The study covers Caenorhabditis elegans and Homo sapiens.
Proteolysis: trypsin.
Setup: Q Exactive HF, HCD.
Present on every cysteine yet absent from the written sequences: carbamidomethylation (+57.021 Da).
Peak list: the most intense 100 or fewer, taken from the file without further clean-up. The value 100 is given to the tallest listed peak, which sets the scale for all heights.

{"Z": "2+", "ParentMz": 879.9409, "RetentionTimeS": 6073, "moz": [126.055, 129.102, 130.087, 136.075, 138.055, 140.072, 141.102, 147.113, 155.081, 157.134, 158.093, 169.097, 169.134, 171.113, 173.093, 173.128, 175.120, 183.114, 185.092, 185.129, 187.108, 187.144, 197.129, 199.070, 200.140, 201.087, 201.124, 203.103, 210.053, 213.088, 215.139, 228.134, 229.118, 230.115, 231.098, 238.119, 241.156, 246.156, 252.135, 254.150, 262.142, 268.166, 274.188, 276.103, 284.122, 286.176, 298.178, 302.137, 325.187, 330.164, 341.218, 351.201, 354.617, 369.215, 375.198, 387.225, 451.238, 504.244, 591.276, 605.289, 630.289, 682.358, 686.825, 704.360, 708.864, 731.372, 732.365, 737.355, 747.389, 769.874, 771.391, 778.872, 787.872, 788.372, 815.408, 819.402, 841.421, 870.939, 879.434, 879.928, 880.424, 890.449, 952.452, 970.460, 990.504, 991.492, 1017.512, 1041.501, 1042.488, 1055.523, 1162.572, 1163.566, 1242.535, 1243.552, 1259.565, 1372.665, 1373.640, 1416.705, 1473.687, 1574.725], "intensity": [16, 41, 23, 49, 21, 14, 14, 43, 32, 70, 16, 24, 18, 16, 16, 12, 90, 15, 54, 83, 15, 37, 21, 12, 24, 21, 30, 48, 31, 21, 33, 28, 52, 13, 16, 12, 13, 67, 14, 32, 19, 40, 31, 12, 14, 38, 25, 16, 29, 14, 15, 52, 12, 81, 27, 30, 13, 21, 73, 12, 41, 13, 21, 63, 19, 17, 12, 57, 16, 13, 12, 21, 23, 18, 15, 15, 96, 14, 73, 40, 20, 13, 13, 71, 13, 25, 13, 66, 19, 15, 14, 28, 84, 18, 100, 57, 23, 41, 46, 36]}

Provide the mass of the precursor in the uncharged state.
The calculation (m/z − 1.00728) × 2 returns 1757.867 Da.

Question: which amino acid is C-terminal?
That is arginine (R).

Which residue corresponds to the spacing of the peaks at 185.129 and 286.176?
Measured gap 101.047 versus residue mass 101.048: a match to threonine (T).

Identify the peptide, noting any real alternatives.
ALTTIW[Dioxidation]AEHLSEEAR
Reliability: probable

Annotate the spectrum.
1259.565 [y10] | 841.421 [y7] | 175.120 [y1] | 1242.535 [y10-NH3] | 185.129 [b2] | 369.215 [b4-H2O] | 591.276 [y5] | 970.460 [y8] | 157.134 [a2] | 246.156 [y2] | 1041.501 [y9] | 704.360 [y6] | 1372.665 [y11] | 737.355 [y12^2] | 185.092 [int(TT-H2O)] | 203.103 [int(TT)] | 1473.687 [y12] | 630.289 [y10^2] | 268.166 [b3-H2O] | 286.176 [b3] | 187.144 [int(LT-CO)] | 1574.725 [y13] | 215.139 [int(LT)] | 387.225 [b4] | 201.124 [int(LS)] | 375.198 [y3] | 787.872 [y13^2] | 197.129 [int(LT-H2O)] | 778.872 [y13-H2O^2] | 201.087 [int(AE)] | 686.825 [y11^2] | 504.244 [y4] | 788.372 [y13^2+i] | 158.093 [y1-NH3] | 173.093 [int(AE-CO)] | 183.114 [int(LS-H2O)] | 1055.523 [b9] | 870.939 [precursor-H2O^2] | 952.452 [y8-H2O] | 173.128 [int(LS-CO)]

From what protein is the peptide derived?
Large ribosomal subunit protein uL3 (rpl-3, P50880, Caenorhabditis elegans), residues 101 to 115.